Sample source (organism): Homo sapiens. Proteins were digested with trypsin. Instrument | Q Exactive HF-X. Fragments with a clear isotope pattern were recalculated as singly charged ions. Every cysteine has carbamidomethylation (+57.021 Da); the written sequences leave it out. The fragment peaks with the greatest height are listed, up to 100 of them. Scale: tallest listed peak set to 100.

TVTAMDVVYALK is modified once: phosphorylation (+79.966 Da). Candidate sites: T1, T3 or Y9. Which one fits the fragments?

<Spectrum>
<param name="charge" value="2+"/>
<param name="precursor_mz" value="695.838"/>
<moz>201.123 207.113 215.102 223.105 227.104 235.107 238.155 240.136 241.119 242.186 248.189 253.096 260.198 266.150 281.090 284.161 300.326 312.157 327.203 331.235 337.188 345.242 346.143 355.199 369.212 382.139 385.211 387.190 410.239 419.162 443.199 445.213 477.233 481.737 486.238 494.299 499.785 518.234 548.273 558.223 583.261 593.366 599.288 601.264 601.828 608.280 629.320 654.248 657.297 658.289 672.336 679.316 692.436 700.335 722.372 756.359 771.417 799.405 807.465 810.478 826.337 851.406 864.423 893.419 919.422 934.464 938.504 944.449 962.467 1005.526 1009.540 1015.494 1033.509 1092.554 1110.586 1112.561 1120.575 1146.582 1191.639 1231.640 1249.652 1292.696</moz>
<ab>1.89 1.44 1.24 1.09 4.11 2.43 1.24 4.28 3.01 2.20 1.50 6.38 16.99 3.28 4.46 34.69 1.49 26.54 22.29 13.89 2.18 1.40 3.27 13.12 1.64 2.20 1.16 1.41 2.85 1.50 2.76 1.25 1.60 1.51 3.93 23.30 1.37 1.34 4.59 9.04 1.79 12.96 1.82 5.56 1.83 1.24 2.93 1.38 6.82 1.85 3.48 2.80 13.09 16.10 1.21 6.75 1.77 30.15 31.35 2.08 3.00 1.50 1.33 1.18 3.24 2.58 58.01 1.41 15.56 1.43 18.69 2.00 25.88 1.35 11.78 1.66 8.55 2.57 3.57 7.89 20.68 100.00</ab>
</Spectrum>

What is seen for b2 at 281.090 and y10 at 1110.586 fits T1 and does not fit T3. ion(s): y4 at 494.299, y7 at 807.465 and y8 at 938.504 | fits: T1 | does not fit: Y9. So it is T1: T[Phospho]VTAMDVVYALK.

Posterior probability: 99%
Matched peaks: 260.198 y2, 331.235 y3, 494.299 y4, 593.366 y5, 692.436 y6, 807.465 y7, 938.504 y8, 1009.540 y9, 1110.586 y10, 281.090 b2, 382.139 b3, 242.186 y2-H2O, 1191.639 y11-H2O, 284.161 b3-H3PO4, 355.199 b4-H3PO4, 486.238 b5-H3PO4, 601.264 b6-H3PO4, 700.335 b7-H3PO4, 799.405 b8-H3PO4, 962.467 b9-H3PO4, 1033.509 b10-H3PO4, 1146.582 b11-H3PO4, 253.096 a2, 201.123 VT internal, 207.113 YA-CO internal, 215.102 DV internal, 235.107 YA internal, 346.143 MDV internal, 419.162 TAMD internal, 445.213 MDVV internal, 477.233 DVVY internal